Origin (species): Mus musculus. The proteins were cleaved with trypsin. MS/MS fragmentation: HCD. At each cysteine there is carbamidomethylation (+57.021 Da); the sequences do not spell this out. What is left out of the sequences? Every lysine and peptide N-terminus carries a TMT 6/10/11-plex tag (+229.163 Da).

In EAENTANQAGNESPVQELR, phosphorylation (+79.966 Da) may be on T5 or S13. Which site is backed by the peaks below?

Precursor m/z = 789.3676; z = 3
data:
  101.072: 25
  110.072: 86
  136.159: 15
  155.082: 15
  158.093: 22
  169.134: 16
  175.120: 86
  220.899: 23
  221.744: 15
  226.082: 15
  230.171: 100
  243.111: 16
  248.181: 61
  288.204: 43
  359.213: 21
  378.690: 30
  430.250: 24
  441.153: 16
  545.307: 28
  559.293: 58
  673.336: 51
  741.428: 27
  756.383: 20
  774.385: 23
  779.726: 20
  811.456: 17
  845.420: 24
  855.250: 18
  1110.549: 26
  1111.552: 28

The fragment evidence, b5 at 774.385 and b6 at 845.420, agrees with S13 but not with T5. The site is S13, and the peptide is written EAENTANQAGNES[Phospho]PVQELR.

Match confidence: high, 99%
Labelled peaks: 175.120 (y1), 288.204 (y2), 545.307 (y4), 741.428 (y6), 359.213 (b1), 430.250 (b2), 559.293 (b3), 673.336 (b4), 774.385 (b5), 845.420 (b6), 158.093 (y1-NH3), 1110.549 (y10-H3PO4), 243.111 (int. NQ), 101.072 (Q immonium), 230.171 (cleaved tag), 1111.552 (y10-H3PO4 M+1)